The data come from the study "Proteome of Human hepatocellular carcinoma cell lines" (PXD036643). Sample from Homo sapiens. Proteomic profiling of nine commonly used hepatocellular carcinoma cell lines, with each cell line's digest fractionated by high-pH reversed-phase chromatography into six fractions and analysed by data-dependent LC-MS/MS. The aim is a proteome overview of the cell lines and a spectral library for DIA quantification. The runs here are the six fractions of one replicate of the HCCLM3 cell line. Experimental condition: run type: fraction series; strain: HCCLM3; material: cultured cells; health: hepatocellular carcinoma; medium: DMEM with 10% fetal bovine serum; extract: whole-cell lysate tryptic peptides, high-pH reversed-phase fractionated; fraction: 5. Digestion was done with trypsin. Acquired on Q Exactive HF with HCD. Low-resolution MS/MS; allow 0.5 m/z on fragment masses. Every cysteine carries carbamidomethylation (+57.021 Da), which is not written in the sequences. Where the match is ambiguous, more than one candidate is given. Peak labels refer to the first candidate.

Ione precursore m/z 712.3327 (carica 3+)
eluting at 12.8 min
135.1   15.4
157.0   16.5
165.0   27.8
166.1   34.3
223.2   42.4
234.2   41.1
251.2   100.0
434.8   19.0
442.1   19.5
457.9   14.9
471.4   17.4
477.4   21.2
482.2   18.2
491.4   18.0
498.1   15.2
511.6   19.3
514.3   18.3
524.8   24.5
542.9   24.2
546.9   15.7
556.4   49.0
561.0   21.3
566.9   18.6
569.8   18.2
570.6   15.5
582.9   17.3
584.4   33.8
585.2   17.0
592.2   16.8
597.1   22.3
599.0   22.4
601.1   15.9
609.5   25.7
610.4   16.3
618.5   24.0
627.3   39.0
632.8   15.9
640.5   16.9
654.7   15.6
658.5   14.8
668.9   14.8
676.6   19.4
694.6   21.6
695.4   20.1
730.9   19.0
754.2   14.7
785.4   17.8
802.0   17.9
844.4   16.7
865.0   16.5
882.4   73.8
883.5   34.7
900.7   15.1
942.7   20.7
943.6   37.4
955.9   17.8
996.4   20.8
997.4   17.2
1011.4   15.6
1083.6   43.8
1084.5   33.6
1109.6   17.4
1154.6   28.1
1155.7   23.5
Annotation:
166.1 → y3++
223.2 → a2
234.2 → y2
251.2 → b2
491.4 → b8++
546.9 → y15+++
584.4 → y5
585.2 → y5 isotope
618.5 → b11-H2O++
627.3 → b11++
785.4 → y7
844.4 → b7
882.4 → y8
883.5 → y8 isotope
996.4 → y9
1011.4 → y18++
1083.6 → y10
1084.5 → y10 isotope
1154.6 → y11
1155.7 → y11 isotope
Interpretation: LHSCVSCHASNPSNPRPSK [99%]
Formula: C86H139N31O29S2
Error: -1.6 ppm
Share of listed intensity explained: 44%
Backbone bonds with an ion: 12 of 18
Protein: Histone-lysine N-methyltransferase NSD2 (NSD2, O96028)
Position in protein: 761-779
Taxon: Homo sapiens
Peptide ends: one end was not made by the enzyme
Order taken from the database: S3-C4, V5-C7, S13-N14, P15-R16, S18-K19